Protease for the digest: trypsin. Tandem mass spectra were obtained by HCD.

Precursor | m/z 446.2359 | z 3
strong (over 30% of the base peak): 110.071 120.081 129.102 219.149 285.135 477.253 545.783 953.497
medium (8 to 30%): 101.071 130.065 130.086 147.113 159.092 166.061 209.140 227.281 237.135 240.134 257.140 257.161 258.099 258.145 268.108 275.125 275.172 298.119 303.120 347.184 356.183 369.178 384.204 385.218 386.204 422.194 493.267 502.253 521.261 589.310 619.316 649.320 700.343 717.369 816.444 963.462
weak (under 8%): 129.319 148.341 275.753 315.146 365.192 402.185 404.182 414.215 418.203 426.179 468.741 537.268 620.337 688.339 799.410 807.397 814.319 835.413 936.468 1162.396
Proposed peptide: VFHHVQWQQK
How sure: confident, 99%
Modified residues: none | Molecular formula: C63H89N19O14 | Precursor error: +1.7 ppm | Cleavages seen: 8 of 9
Peak annotations:
  101.07 immonium Q
  110.07 immonium H
  120.08 immonium F
  129.10 y1-H2O
  130.09 y1-NH3
  147.11 y1
  159.09 immonium W
  209.14 int(HV-CO)
  219.15 a2
  237.14 int(HV)
  257.14 int(FH-CO)
  257.16 y2-H2O
  258.15 y2-NH3
  275.13 int(HH)
  275.17 y2
  285.14 int(FH)
  315.15 int(QW)
  365.19 int(HVQ)
  384.20 b3
  385.22 y3-H2O
  386.20 y3-NH3
  414.22 int(VQW)
  422.19 int(FHH)
  468.74 y7-NH3++
  477.25 y7++
  493.27 a4
  502.25 int(HHVQ)
  521.26 b4
  537.27 y8-NH3++
  545.78 y8++
  589.31 y4
  619.32 y9++
  620.34 b5
  700.34 y5-NH3
  717.37 y5
  799.41 y6-NH3
  816.44 y6
  936.47 y7-NH3
  953.50 y7